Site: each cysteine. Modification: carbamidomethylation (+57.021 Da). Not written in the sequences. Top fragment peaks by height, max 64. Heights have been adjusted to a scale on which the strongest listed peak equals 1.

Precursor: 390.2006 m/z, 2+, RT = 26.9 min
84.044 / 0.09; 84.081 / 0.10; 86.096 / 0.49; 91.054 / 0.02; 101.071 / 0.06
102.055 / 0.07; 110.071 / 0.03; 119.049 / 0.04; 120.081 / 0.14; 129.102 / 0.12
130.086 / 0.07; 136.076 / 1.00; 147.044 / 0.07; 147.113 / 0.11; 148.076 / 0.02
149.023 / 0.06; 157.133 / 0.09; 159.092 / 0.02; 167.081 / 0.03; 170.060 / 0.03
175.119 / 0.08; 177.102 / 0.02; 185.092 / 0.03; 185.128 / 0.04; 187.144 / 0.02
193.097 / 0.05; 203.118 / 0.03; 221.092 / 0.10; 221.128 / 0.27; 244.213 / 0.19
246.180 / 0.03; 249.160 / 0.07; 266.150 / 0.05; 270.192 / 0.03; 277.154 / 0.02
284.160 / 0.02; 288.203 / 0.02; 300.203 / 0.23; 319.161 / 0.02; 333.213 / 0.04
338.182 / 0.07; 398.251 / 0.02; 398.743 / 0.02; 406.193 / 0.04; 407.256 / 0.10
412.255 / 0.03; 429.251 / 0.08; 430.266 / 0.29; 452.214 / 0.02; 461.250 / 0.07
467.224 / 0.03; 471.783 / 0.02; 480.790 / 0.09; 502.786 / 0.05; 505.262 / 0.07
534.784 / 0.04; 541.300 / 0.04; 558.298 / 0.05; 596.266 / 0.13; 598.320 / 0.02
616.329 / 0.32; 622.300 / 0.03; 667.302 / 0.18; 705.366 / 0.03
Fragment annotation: [(147.113, "y1 +K"), (246.180, "y2 +V"), (333.213, "y3 +S"), (430.266, "y4 +P"), (616.329, "y6 +GE"), (221.092, "b2 +YG"), (129.102, "y1-18"), (130.086, "y1-17"), (412.255, "y4-18"), (541.300, "y5-18"), (598.320, "y6-18"), (193.097, "a2"), (266.150, "internal-PSV-18"), (284.160, "internal-PSV"), (84.044, "E-18 immonium"), (84.081, "K-17 immonium"), (102.055, "E immonium"), (136.076, "Y immonium")]
Matches: {"YGEPSVK": "99%"}
Formula: C35H54N8O12
Precursor mass error: +0.7 ppm
Matched intensity: 43%
Bond coverage: 6 of 6
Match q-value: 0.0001
Protein match: 19S cap proteasome S2 subunit (EHI_198010, C4MB71)
Residues: 621-627
Taxon: Entamoeba histolytica
Observed mass: 778.387 Da
Residues the ladder does not order: none

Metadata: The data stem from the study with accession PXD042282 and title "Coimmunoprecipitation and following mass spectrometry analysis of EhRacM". The sample was obtained from Entamoeba histolytica HM-1:IMSS. Sample details: strain: HM-1:IMSS; material: trophozoites; genotype: HA-EhRacM overexpression; treatment: DSP crosslinking; medium: BIS medium; extract: anti-HA co-immunoprecipitation eluate. The protease used was trypsin. MS used: Orbitrap Fusion Lumos.